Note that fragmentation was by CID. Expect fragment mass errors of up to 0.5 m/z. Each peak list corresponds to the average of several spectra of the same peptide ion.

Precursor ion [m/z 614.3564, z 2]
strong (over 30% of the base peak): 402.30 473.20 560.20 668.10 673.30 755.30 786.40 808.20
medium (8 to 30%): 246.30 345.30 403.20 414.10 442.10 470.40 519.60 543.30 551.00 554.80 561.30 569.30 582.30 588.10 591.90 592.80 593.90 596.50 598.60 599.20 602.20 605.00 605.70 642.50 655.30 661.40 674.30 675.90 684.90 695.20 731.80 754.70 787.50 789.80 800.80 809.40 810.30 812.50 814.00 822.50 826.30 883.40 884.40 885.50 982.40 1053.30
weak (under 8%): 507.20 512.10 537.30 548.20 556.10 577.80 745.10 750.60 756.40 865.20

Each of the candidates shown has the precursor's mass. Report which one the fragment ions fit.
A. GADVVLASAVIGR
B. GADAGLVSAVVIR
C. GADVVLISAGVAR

Option C, GADVVLISAGVAR.

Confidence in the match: near certain
Interpreted peaks: y4 = 402.30 | y6 = 560.20 | y7 = 673.30 | y5 = 473.20 | y8 = 786.40 | b8 = 755.30 | b11 = 982.40 | b9 = 826.30 | b10 = 883.40 | y7 M+1 = 674.30 | y6 M+1 = 561.30 | y8 M+1 = 787.50 | y4 M+1 = 403.20 | b5 = 442.10 | y9 = 885.50 | b10 M+1 = 884.40 | a5 = 414.10 | y7-18 = 655.30 | b8 M+1 = 756.40 | b6-18 = 537.30